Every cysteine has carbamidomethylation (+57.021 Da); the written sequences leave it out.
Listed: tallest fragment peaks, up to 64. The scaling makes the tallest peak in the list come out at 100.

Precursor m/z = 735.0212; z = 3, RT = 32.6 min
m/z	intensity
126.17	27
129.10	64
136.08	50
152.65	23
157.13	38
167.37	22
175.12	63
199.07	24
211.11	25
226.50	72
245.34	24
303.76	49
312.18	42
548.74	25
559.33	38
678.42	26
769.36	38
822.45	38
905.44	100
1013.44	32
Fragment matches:
- y1 +R, 175.12
- y5, 559.33
- y9, 905.44
- b7, 769.36
- b9 +ED, 1013.44
- b10-18^2, 548.74
Possible sequences:
1. KGEDEPLEDTAISGSDAANKR	highly likely, 90%
Modifications: none | Elemental formula: C89H147N27O38 | Calculated mass: 2202.0400 Da | Precursor error: +0.8 ppm | Cleavages seen: 5 of 20 | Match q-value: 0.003 | Precursor neutral mass: 2202.042 Da | Order not fixed by the main ion series: K1-L7, E8-D9, T10-I12, S13-D16, A17-K20

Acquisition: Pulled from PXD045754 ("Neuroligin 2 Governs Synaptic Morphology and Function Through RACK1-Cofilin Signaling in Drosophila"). This one is from Drosophila melanogaster. Recorded for this sample: extract: affinity pull-down. Digest: trypsin. Run on Q Exactive, fragmented with HCD.